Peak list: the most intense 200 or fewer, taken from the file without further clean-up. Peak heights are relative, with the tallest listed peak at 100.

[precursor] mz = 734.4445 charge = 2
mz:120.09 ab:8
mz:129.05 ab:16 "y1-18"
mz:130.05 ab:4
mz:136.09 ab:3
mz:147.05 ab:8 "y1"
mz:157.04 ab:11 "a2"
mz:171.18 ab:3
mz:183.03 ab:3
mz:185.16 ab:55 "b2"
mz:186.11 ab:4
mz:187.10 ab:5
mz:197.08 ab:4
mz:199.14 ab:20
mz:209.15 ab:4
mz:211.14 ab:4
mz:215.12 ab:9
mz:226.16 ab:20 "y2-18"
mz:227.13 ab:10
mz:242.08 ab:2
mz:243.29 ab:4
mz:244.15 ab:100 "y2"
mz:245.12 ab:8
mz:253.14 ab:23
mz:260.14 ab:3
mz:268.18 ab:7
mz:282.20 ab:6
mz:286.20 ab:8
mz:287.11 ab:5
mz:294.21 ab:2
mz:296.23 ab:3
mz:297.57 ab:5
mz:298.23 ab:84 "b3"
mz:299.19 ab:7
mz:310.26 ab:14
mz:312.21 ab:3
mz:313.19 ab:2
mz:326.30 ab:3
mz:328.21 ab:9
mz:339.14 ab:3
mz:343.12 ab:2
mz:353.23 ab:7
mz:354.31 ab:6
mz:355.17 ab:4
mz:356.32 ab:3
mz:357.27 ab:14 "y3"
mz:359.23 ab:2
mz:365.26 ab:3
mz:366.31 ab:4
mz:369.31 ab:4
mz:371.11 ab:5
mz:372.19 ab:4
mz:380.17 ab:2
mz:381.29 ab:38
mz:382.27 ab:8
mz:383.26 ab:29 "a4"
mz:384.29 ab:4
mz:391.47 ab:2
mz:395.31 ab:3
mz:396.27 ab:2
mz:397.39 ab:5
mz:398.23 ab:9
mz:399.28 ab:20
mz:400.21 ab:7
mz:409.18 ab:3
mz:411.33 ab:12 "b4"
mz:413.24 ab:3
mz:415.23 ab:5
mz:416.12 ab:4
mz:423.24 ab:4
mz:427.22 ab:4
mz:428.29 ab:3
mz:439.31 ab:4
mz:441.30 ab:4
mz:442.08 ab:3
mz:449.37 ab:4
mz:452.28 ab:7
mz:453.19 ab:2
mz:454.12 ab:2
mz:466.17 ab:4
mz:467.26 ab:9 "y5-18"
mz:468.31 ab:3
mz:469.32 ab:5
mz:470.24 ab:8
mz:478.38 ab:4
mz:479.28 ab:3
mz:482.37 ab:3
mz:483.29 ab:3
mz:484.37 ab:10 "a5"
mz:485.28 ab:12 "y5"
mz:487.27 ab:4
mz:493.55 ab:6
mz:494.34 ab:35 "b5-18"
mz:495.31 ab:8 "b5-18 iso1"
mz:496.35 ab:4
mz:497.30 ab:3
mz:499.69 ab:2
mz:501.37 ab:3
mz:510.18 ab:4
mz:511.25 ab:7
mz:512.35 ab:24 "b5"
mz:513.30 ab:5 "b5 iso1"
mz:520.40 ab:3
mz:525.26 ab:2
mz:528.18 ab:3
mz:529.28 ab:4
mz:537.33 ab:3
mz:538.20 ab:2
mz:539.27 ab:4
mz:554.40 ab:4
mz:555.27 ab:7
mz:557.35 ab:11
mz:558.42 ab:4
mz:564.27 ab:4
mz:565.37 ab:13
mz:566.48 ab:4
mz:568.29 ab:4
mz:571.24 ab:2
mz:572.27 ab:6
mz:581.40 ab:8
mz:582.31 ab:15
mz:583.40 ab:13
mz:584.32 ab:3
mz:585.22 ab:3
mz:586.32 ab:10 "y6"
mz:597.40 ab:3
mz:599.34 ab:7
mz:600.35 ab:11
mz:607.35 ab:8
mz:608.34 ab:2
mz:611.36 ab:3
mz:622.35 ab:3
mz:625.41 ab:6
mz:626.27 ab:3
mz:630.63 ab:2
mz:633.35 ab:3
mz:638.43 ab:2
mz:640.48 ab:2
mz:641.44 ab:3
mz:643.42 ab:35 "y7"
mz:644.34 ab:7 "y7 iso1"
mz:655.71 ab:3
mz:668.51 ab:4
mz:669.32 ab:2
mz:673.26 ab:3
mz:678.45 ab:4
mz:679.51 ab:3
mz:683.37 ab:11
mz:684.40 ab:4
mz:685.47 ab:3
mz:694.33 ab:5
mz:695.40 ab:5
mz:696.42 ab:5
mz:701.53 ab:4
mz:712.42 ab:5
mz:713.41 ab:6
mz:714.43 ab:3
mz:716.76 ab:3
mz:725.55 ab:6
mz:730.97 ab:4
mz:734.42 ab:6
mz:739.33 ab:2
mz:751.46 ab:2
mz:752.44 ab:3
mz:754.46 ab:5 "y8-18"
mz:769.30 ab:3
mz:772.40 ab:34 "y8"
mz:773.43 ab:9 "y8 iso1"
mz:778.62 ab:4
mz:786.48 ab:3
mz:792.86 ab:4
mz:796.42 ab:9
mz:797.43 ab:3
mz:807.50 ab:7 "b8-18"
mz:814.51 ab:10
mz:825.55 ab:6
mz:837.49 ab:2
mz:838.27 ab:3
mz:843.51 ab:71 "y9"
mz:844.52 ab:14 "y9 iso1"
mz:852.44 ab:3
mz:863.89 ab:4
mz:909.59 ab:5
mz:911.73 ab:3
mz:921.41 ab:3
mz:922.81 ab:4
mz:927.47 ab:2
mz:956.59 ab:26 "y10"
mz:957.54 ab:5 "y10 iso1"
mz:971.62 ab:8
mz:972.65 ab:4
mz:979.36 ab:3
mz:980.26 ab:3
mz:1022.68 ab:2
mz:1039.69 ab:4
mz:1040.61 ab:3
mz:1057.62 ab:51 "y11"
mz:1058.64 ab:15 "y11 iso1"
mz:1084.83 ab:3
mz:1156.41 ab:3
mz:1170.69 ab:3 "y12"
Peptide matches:
1. LALITLAEGTGAIPK (99%)
PTMs: none; Bonds covered: 12 of 14; Neutral mass: 1466.874 Da

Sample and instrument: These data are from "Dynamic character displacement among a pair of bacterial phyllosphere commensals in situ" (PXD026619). Species listed for the study: Rhizobium sp. Leaf68 and Sphingomonas sp. Leaf257. The peptides result from digestion with trypsin. Fragmentation was carried out by HCD, with Orbitrap Fusion as the instrument. MS2 resolution: low (0.5 m/z tolerance).